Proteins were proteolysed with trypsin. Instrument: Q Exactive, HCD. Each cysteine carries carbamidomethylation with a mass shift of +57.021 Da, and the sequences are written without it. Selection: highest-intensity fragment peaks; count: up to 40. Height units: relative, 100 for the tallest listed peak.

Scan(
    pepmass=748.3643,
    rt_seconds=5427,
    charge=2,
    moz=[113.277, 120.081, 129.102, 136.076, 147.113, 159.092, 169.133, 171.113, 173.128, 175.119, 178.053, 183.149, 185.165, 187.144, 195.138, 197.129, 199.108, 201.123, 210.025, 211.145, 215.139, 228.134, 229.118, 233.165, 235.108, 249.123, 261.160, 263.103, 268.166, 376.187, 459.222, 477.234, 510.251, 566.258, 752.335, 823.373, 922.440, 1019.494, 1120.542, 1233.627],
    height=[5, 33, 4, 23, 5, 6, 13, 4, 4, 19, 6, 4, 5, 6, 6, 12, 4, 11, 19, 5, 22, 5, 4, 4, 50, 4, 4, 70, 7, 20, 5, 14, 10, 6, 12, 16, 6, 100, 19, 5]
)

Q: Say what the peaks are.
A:
* 1019.494 = y8
* 263.103 = b2
* 235.108 = a2
* 120.081 = imm. F
* 215.139 = internal-LT
* 376.187 = b3
* 175.119 = y1
* 1120.542 = y9
* 823.373 = y6
* 477.234 = b4
* 169.133 = internal-PV-CO
* 197.129 = internal-PV
* 752.335 = y5
* 510.251 = y8++
* 268.166 = internal-PVA
* 922.440 = y7
* 566.258 = y4
* 159.092 = imm. W
* 187.144 = internal-LT-CO
* 1233.627 = y10
* 459.222 = b4-H2O
* 171.113 = internal-VA
* 199.108 = internal-TP
* 261.160 = internal-FL
* 233.165 = internal-FL-CO

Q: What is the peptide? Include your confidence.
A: DFLTPVAWFEDR, secure

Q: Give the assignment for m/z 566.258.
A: It is y4 at m/z 566.258: the last 4 residues (FEDR), charge 1+.

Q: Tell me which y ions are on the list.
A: y1, y4, y5, y6, y7, y8, y9 and y10.

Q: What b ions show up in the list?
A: b2, b3 and b4.

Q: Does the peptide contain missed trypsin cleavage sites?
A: None present.